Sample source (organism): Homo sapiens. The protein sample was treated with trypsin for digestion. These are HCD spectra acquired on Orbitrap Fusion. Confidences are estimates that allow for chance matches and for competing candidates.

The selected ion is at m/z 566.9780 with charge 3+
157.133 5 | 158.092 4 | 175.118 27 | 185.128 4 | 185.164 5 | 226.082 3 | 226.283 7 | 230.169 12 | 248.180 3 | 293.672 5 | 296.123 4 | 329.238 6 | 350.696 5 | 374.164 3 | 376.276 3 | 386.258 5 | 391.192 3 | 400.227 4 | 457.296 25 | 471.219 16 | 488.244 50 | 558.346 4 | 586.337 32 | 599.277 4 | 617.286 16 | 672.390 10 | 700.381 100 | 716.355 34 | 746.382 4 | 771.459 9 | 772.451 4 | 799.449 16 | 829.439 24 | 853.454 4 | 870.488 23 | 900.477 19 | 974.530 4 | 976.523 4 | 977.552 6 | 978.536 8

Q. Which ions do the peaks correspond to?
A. 175.118 (y1), 391.192 (y3), 488.244 (y4), 617.286 (y5), 716.355 (y6), 829.439 (y7), 900.477 (y8), 329.238 (b1), 386.258 (b2), 457.296 (b3), 586.337 (b4), 700.381 (b5), 799.449 (b6), 870.488 (b7), 158.092 (y1-NH3), 374.164 (y3-NH3), 471.219 (y4-NH3), 599.277 (y5-H2O), 853.454 (b7-NH3), 558.346 (a4), 672.390 (a5), 771.459 (a6), 157.133 (internal AI-CO), 185.128 (internal AI), 230.169 (whole tag)

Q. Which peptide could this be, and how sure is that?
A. [TMT6plex]-VGAENVAIVEPSER (almost certain)

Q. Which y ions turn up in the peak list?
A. y1, y3, y4, y5, y6, y7 and y8.

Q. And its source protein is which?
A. Sulfide:quinone oxidoreductase, mitochondrial (SQOR, Q9Y6N5), residues 66 to 79.

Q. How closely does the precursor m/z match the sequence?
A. With a calculated m/z of 566.9790, the error comes to -1.7 ppm.